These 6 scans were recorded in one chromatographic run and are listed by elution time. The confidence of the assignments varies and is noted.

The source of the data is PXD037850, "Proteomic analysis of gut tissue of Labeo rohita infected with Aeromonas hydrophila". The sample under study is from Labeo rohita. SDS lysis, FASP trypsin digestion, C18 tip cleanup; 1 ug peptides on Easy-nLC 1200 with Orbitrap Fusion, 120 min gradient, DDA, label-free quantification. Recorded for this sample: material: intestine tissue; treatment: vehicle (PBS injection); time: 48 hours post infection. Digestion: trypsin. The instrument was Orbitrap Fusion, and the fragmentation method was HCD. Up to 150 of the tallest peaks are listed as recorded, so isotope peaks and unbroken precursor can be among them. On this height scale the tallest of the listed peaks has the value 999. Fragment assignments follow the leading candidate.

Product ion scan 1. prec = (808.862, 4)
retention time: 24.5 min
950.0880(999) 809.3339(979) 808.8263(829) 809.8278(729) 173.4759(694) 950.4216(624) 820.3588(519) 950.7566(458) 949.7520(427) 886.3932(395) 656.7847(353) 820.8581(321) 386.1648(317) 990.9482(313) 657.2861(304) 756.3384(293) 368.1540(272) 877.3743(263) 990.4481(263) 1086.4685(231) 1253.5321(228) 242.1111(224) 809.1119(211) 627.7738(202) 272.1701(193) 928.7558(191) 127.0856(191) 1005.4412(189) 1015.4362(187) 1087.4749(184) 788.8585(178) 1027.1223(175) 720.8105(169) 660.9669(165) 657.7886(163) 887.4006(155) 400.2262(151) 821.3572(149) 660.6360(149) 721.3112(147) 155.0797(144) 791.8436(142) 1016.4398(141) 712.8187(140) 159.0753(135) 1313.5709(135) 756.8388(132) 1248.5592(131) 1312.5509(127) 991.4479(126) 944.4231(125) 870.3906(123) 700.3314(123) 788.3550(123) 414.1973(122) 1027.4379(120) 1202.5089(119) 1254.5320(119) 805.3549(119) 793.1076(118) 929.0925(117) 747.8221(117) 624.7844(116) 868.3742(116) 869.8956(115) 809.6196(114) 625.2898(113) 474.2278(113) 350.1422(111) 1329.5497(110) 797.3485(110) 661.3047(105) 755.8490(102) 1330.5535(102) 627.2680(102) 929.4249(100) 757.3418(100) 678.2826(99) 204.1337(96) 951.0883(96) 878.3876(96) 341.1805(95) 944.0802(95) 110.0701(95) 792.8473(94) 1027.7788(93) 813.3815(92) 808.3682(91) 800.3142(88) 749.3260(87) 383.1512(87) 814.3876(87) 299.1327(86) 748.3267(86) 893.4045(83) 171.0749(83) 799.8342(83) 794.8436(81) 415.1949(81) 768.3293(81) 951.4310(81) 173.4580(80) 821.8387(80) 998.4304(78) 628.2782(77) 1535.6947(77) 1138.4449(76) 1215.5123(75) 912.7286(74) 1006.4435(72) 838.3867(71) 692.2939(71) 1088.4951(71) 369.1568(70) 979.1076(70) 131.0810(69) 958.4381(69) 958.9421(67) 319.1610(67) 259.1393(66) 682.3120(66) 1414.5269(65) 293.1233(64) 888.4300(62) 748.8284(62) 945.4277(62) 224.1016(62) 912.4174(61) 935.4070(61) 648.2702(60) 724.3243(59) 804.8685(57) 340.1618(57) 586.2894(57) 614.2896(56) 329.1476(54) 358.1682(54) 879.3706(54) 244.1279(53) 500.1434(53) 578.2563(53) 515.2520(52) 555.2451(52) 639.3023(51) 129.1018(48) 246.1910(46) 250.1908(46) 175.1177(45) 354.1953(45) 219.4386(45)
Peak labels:
  110.0701 imm H
  127.0856 a2
  155.0797 b2
  171.0749 internal P[Oxidation]G
  175.1177 y1
  224.1016 b3-H2O
  242.1111 b3
  299.1327 b4
  341.1805 internal P[Oxidation]GAV
  358.1682 a5
  368.1540 b5-H2O
  369.1568 b5-H2O M+1
  383.1512 internal P[Oxidation]GPD
  386.1648 b5
  474.2278 y4
  614.2896 y6-CH4SO
  624.7844 y13-CH4SO++
  625.2898 y13-CH4SO++ M+1
  627.2680 b14++
  648.2702 y13-NH3++
  656.7847 y13++
  657.2861 y13++ M+1
  657.7886 y13++ M+2
  660.6360 y22+++
  660.9669 y22+++ M+1
  661.3047 y22+++ M+2
  678.2826 y6
  692.2939 y14++
  720.8105 y15++
  721.3112 y15++ M+1
  747.8221 b17++
  748.3267 b17++ M+1
  748.8284 b17++ M+2
  749.3260 y7
  756.3384 y16++
  756.8388 y16++ M+1
  757.3418 y16++ M+2
  768.3293 b9
  788.3550 b18-H2O++
  788.8585 b18-NH3++
  791.8436 y17++
  797.3485 b18++
  813.3815 y9-CH4SO
  814.3876 y9-CH4SO M+1
  820.3588 y8
  821.3572 y8 M+1
  869.8956 y19++
  870.3906 y19++ M+1
  877.3743 y9
  949.7520 y31+++
  950.0880 y31+++ M+1
  950.4216 y31+++ M+2
  950.7566 y31+++ M+3
  990.4481 y22++
  990.9482 y22++ M+1
  991.4479 y22++ M+2
  1005.4412 y10
  1006.4435 y10 M+1
  1248.5592 y13-CH4SO
  1253.5321 b14
  1254.5320 b14 M+1
  1312.5509 y13
Best candidate: GPSGSP[Oxidation]GPDGNKGEP[Oxidation]GAVGAAGAP[Oxidation]GHQGAAGM[Oxidation]P[Oxidation]GER, probability 0.65
Measured neutral mass: 3231.419 Da

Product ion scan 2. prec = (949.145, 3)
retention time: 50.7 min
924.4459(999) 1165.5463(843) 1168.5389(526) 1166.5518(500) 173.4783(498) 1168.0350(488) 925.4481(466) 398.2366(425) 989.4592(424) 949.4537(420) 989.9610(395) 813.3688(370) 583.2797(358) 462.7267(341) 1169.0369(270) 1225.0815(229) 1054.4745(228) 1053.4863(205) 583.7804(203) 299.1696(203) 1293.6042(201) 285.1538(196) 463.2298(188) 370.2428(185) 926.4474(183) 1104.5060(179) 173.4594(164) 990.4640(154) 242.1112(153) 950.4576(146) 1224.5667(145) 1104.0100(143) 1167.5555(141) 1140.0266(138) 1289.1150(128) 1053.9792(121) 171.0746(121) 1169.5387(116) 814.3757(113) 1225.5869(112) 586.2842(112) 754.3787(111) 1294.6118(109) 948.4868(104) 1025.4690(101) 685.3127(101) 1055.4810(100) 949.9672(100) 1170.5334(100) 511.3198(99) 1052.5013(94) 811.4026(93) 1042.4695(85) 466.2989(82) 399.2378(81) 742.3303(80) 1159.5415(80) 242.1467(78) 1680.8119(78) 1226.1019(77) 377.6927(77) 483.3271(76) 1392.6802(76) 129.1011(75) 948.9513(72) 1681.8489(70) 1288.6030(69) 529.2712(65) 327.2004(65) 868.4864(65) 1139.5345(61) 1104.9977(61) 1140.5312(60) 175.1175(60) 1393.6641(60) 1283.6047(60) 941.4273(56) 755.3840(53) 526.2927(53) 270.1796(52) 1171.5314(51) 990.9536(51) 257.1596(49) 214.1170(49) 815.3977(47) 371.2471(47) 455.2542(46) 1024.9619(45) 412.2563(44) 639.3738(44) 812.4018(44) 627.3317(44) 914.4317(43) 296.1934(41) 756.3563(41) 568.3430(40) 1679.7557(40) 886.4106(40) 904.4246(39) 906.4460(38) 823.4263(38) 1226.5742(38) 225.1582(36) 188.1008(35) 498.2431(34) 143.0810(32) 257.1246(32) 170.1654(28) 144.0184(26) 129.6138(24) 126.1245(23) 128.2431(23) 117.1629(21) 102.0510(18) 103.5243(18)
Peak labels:
  129.1011 a2
  143.0810 internal P[Oxidation]G-CO
  171.0746 internal P[Oxidation]G
  175.1175 y1
  242.1112 internal GAP[Oxidation]
  242.1467 internal IGA
  270.1796 b3
  299.1696 internal P[Oxidation]GK
  327.2004 b4
  370.2428 a5
  371.2471 a5 M+1
  377.6927 y8++
  398.2366 b5
  399.2378 b5 M+1
  462.7267 y10++
  463.2298 y10++ M+1
  483.3271 a6
  498.2431 y11++
  511.3198 b6
  529.2712 y5
  568.3430 b7
  583.2797 y13++
  583.7804 y13++ M+1
  586.2842 y6
  639.3738 b8
  754.3787 y8
  755.3840 y8 M+1
  811.4026 y9
  812.4018 y9 M+1
  868.4864 b11
  904.4246 y20++
  906.4460 y10-H2O
  924.4459 y10
  925.4481 y10 M+1
  926.4474 y10 M+2
  989.4592 y22++
  989.9610 y22++ M+1
  990.4640 y22++ M+2
  1024.9619 y23++
  1025.4690 y23++ M+1
  1052.5013 y12
  1053.4863 y24++
  1053.9792 y24++ M+1
  1054.4745 y24++ M+2
  1104.0100 y25++
  1104.5060 y25++ M+1
  1139.5345 y26++
  1140.0266 y26++ M+1
  1140.5312 y26++ M+2
  1159.5415 y27-NH3++
  1165.5463 y13
  1166.5518 y13 M+1
  1167.5555 y13 M+2
  1168.0350 y27++
  1168.5389 y27++ M+1
  1169.0369 y27++ M+2
  1169.5387 y27++ M+3
  1224.5667 y28++
  1288.6030 y30++
  1289.1150 y30++ M+1
  1293.6042 y15
  1294.6118 y15 M+1
  1392.6802 y16
  1679.7557 y19
Best candidate: GVIGAIGATGAP[Oxidation]GKDGDVGAP[Oxidation]GAP[Oxidation]GPAGPAGER, probability 0.75
Measured neutral mass: 2844.413 Da

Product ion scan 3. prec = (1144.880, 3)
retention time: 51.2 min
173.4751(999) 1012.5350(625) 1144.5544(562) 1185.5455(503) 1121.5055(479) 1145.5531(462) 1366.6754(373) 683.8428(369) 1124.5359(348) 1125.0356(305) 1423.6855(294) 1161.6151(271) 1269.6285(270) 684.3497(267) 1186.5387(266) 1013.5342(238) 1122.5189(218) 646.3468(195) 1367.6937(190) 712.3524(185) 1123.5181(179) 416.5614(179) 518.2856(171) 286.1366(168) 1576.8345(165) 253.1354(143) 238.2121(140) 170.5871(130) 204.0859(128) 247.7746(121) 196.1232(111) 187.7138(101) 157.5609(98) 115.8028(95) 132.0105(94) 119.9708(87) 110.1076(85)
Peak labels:
  286.1366 b3
  518.2856 y6
  646.3468 y8
  683.8428 y16++
  684.3497 y16++ M+1
  712.3524 y17++
  1012.5350 y12
  1013.5342 y12 M+1
  1124.5359 y27++
  1125.0356 y27++ M+1
  1185.5455 b12
  1186.5387 b12 M+1
  1269.6285 y15
  1366.6754 y16
  1423.6855 y17
Best candidate: EGVIGTQGDRGDPGPEGAAGSTGPP[Oxidation]GSP[Oxidation]GPVGASGGIGK, probability 0.35
Measured neutral mass: 3431.618 Da

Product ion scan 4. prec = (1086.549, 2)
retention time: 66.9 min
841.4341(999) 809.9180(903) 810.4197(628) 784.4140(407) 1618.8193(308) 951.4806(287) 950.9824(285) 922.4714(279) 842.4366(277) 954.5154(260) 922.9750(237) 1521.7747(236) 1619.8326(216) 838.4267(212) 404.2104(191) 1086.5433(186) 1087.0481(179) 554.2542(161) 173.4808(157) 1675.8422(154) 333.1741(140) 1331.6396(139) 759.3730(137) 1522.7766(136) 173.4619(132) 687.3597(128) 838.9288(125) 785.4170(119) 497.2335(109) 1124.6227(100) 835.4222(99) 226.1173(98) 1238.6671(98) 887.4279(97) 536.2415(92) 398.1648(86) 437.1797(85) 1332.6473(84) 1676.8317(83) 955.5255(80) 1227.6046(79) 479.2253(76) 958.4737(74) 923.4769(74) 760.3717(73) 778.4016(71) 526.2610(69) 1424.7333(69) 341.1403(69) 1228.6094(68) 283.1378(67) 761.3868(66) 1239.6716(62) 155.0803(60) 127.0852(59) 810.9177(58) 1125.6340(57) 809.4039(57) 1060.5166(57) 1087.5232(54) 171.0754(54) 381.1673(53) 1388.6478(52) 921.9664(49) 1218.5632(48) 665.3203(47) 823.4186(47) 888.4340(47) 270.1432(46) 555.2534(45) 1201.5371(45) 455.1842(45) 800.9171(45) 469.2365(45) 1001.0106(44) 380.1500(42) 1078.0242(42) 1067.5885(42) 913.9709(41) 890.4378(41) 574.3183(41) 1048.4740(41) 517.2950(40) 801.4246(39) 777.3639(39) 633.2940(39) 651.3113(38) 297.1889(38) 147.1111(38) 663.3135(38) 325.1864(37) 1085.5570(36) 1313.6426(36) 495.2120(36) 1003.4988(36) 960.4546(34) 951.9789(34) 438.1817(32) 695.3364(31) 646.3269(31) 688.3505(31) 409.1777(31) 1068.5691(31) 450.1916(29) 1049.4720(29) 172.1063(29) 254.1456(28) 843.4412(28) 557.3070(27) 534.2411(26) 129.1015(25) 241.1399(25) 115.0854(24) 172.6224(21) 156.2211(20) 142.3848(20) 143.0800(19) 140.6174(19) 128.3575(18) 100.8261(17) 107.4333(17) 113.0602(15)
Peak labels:
  127.0852 internal GP-CO
  129.1015 y1-H2O
  143.0800 internal P[Oxidation]G-CO
  147.1111 y1
  155.0803 internal GP
  171.0754 internal P[Oxidation]G
  226.1173 internal GPA
  254.1456 internal VGP
  283.1378 internal GPAG
  325.1864 internal VGPA
  333.1741 y3
  398.1648 internal PGEN
  404.2104 y4
  455.1842 internal PGENG
  469.2365 a6
  479.2253 b6-H2O
  495.2120 internal PPGEN
  497.2335 b6
  517.2950 y5
  526.2610 a7
  536.2415 b7-H2O
  554.2542 b7
  555.2534 b7 M+1
  574.3183 y6
  633.2940 b8-H2O
  651.3113 b8
  687.3597 y7
  761.3868 y16++
  784.4140 y8
  785.4170 y8 M+1
  800.9171 y17-H2O++
  801.4246 y17-H2O++ M+1
  809.9180 y17++
  810.4197 y17++ M+1
  810.9177 y17++ M+2
  823.4186 y9-H2O
  838.4267 y18++
  838.9288 y18++ M+1
  841.4341 y9
  842.4366 y9 M+1
  843.4412 y9 M+2
  913.9709 y20-NH3++
  922.4714 y20++
  922.9750 y20++ M+1
  923.4769 y20++ M+2
  950.9824 y21++
  951.4806 y21++ M+1
  951.9789 y21++ M+2
  954.5154 y10
  955.5255 y10 M+1
  1048.4740 b12
  1049.4720 b12 M+1
  1067.5885 y11
  1078.0242 precursor-NH3++
  1086.5433 precursor++
  1087.0481 precursor++ M+1
  1124.6227 y12
  1125.6340 y12 M+1
  1201.5371 b14-NH3
  1218.5632 b14
  1238.6671 y13
  1239.6716 y13 M+1
  1313.6426 b15-H2O
  1331.6396 b15
  1332.6473 b15 M+1
  1388.6478 b16
  1424.7333 y15
  1521.7747 y16
  1522.7766 y16 M+1
  1618.8193 y17
  1619.8326 y17 M+1
  1675.8422 y18
  1676.8317 y18 M+1
Best candidate: GDVGPAGPPGENGLIGPP[Oxidation]GLAGEK, probability 0.90
Measured neutral mass: 2171.083 Da

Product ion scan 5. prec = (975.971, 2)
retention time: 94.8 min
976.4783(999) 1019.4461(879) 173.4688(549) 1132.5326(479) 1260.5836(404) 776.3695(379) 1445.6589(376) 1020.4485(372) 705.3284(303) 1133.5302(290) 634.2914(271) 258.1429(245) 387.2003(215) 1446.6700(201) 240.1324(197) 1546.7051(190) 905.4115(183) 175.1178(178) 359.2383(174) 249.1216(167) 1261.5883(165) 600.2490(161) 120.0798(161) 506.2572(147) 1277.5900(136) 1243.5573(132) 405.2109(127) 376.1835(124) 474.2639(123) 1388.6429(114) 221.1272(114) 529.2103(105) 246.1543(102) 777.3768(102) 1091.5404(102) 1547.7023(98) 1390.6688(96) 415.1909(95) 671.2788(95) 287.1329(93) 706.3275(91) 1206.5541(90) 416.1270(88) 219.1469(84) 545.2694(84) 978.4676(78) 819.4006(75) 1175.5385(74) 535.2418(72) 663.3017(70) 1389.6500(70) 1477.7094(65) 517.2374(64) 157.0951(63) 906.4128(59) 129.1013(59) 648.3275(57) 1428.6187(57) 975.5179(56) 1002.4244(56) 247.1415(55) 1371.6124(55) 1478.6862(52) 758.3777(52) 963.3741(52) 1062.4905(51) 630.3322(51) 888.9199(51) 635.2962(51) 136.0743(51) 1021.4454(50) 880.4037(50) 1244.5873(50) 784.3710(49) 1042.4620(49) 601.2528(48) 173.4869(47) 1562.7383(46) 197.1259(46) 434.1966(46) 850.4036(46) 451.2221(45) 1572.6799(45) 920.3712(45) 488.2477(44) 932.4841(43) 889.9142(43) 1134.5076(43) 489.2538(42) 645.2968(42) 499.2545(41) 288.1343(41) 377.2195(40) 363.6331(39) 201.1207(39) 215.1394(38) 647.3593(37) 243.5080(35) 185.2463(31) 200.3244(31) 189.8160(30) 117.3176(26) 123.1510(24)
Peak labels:
  120.0798 imm F
  129.1013 a1
  157.0951 b1
  175.1178 y1
  221.1272 internal TF-CO
  240.1324 b2-H2O
  246.1543 y2
  249.1216 internal TF
  258.1429 b2
  287.1329 internal TGQ
  288.1343 internal TGQ M+1
  359.2383 y3
  377.2195 a3
  387.2003 b3-H2O
  405.2109 b3
  415.1909 internal TGQQ
  434.1966 internal FTGQ
  474.2639 y4
  488.2477 b4-H2O
  506.2572 b4
  545.2694 b5-H2O
  634.2914 y5
  635.2962 y5 M+1
  705.3284 y6
  706.3275 y6 M+1
  776.3695 y7
  777.3768 y7 M+1
  819.4006 b7
  888.9199 y16-H2O++
  905.4115 y8
  906.4128 y8 M+1
  932.4841 b8
  1002.4244 y9-NH3
  1019.4461 y9
  1020.4485 y9 M+1
  1021.4454 y9 M+2
  1132.5326 y10
  1133.5302 y10 M+1
  1175.5385 b10
  1243.5573 y11-NH3
  1260.5836 y11
  1261.5883 y11 M+1
  1371.6124 y12-NH3
  1388.6429 y12
  1389.6500 y12 M+1
  1428.6187 y13-NH3
  1445.6589 y13
  1446.6700 y13 M+1
  1546.7051 y14
  1547.7023 y14 M+1
Best candidate: [Carbamyl]-LTFTGQQINEAAC[Carbamidomethyl]DLAR, probability 0.85
Measured neutral mass: 1949.927 Da

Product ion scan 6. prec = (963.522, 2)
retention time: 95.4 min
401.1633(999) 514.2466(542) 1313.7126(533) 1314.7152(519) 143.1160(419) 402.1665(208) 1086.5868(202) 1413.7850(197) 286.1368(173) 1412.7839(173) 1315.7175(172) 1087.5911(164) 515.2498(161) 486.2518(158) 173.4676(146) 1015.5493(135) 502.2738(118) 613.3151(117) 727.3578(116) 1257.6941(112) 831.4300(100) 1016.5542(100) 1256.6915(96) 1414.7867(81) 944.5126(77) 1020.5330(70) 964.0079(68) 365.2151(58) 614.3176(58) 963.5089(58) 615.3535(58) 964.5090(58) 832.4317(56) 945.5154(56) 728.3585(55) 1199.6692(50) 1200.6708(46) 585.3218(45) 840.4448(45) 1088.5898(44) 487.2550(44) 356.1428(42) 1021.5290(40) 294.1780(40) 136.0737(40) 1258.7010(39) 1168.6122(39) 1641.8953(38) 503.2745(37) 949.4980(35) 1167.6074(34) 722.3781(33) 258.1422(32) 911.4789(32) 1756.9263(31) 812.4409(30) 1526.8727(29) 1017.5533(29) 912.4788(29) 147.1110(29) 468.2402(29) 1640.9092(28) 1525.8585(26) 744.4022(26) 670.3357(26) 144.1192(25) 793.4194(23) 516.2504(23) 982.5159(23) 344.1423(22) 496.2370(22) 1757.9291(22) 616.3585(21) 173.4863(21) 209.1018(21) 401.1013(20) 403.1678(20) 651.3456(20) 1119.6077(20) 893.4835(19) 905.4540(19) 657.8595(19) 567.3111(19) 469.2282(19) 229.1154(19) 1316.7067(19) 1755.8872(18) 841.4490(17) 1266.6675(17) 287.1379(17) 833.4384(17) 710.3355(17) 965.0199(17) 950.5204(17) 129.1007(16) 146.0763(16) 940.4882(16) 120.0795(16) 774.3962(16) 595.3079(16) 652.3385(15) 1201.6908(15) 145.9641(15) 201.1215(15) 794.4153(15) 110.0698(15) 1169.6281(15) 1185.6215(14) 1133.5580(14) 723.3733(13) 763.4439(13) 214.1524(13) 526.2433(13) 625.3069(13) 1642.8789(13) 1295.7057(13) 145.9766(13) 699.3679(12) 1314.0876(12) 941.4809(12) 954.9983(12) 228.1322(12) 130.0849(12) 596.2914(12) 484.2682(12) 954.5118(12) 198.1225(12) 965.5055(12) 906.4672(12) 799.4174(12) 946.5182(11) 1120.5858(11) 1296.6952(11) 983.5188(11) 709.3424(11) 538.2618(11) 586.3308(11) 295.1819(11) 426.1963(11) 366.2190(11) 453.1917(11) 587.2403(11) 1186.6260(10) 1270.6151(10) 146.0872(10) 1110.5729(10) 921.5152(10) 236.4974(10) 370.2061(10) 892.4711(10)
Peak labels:
  110.0698 imm H
  120.0795 imm F
  129.1007 y1-H2O
  130.0849 y1-NH3
  143.1160 a1
  144.1192 a1 M+1
  147.1110 y1
  201.1215 internal LS
  209.1018 internal HA
  228.1322 internal GGL
  229.1154 internal DL
  258.1422 a2
  286.1368 b2
  287.1379 b2 M+1
  294.1780 y2
  295.1819 y2 M+1
  344.1423 internal DDL
  365.2151 y3
  366.2190 y3 M+1
  401.1633 b3
  402.1665 b3 M+1
  403.1678 b3 M+2
  486.2518 a4
  487.2550 a4 M+1
  496.2370 b4-H2O
  502.2738 y4
  503.2745 y4 M+1
  514.2466 b4
  515.2498 b4 M+1
  516.2504 b4 M+2
  585.3218 a5
  586.3308 a5 M+1
  595.3079 b5-H2O
  613.3151 b5
  614.3176 b5 M+1
  615.3535 y5
  616.3585 y5 M+1
  670.3357 b6
  709.3424 b7-H2O
  727.3578 b7
  728.3585 b7 M+1
  744.4022 y6
  763.4439 y15++
  812.4409 y16-NH3++
  831.4300 y7
  832.4317 y7 M+1
  833.4384 y7 M+2
  840.4448 b8
  841.4490 b8 M+1
  911.4789 b9
  912.4788 b9 M+1
  944.5126 y8
  945.5154 y8 M+1
  946.5182 y8 M+2
  954.5118 precursor-H2O++
  954.9983 precursor-NH3++
  963.5089 precursor++
  964.0079 precursor++ M+1
  964.5090 precursor++ M+2
  982.5159 b10
  983.5188 b10 M+1
  1015.5493 y9
  1016.5542 y9 M+1
  1017.5533 y9 M+2
  1086.5868 y10
  1087.5911 y10 M+1
  1088.5898 y10 M+2
  1199.6692 y11
  1200.6708 y11 M+1
  1256.6915 y12
  1257.6941 y12 M+1
  1258.7010 y12 M+2
  1295.7057 y13-H2O
  1313.7126 y13
  1314.7152 y13 M+1
  1315.7175 y13 M+2
  1412.7839 y14
  1413.7850 y14 M+1
  1414.7867 y14 M+2
  1525.8585 y15
  1526.8727 y15 M+1
Best candidate: [Carbamidomethyl]-IDDLVGGLAALSELHAFK, probability 0.65; ID[Carbamidomethyl]DLVGGLAALSELHAFK, probability 0.05
The fragments leave the site open.
Measured neutral mass: 1925.029 Da